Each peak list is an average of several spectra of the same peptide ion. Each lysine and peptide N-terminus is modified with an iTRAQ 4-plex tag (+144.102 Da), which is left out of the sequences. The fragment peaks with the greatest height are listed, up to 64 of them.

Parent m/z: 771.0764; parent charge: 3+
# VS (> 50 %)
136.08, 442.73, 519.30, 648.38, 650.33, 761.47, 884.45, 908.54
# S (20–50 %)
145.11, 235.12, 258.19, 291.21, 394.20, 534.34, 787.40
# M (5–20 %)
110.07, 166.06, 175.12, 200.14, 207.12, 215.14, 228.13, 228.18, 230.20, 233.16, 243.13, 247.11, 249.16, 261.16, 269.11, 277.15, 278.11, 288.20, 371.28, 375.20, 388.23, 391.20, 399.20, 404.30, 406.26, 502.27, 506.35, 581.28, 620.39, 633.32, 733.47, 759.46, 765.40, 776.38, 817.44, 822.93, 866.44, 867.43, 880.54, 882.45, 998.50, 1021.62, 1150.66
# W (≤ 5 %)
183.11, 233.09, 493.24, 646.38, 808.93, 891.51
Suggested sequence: ILYNLFLEYNPHMNNK (prob. 99%)
Calculated mass: 2310.2074 Da
Residues whose order the peaks leave open: H12-M13
Ions assigned:
- y(1), 291.21
- y(3), 519.30
- y(5), 787.40
- y(5)(2+), 394.20
- y(6), 884.45
- y(6)(2+), 442.73
- y(7), 998.50
- y(8)(2+), 581.28
- b(1), 258.19
- b(2), 371.28
- b(3), 534.34
- b(4), 648.38
- b(5), 761.47
- b(6), 908.54
- b(7), 1021.62
- b(8), 1150.66
- y(2)-NH3, 388.23
- y(3)-NH3, 502.27
- y(4)-NH3, 633.32
- y(6)-NH3, 867.43
- b(6)-NH3, 891.51
- b(12)-NH3(2+), 822.93
- a(1), 230.20
- a(3), 506.35
- a(4), 620.39
- a(5), 733.47
- a(6), 880.54
- p-NH3(3+), 765.40
- int. NL-CO, 200.14
- int. PH-CO, 207.12
- int. LE-CO, 215.14
- int. NL, 228.13
- int. LF-CO, 233.16
- int. PH, 235.12
- int. LE, 243.13
- int. LY-CO, 249.16
- int. LF, 261.16
- int. HM, 269.11
- int. LY, 277.15
- int. YN, 278.11
- int. NLF, 375.20
- int. LYN, 391.20
- imm. H, 110.07
- imm. Y, 136.08
- whole tag, 145.11

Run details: Origin (species): Plasmodium falciparum. Which fragmentation method? HCD.